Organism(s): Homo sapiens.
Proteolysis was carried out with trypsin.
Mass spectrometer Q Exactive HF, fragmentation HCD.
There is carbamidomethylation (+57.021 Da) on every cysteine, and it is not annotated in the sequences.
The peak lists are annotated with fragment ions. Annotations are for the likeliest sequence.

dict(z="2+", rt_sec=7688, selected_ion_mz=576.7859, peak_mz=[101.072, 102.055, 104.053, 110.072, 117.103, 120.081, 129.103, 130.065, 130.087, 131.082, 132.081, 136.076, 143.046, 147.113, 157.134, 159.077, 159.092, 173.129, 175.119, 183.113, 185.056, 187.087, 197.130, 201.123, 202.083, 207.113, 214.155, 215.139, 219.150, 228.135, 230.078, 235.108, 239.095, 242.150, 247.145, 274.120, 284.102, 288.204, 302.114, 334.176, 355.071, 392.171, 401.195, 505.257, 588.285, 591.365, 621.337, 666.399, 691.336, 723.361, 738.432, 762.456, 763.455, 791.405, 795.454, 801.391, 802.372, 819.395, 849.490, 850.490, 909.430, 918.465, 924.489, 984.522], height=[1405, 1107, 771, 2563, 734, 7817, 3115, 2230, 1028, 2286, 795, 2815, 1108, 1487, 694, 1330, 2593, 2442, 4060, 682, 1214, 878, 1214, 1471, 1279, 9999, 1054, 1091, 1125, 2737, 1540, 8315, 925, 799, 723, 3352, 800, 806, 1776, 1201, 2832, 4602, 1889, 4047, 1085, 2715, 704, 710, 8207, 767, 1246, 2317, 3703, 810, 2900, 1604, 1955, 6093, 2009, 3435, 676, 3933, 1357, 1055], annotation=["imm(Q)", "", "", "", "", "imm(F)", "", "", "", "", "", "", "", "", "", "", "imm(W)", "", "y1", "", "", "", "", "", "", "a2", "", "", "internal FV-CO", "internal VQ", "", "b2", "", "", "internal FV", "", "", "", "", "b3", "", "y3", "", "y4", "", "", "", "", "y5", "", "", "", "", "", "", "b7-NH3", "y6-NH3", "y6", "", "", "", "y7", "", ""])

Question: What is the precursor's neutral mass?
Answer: The calculation (m/z − 1.00728) × 2 returns 1151.557 Da.

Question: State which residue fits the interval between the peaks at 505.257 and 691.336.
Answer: It works out to 186.079, which fits tryptophan (W) (residue mass 186.079).

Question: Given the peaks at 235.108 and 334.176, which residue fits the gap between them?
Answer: The step is 99.068; valine (V) has residue mass 99.068 and matches it.

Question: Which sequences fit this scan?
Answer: SFVQWLGCR
Confidence: 99%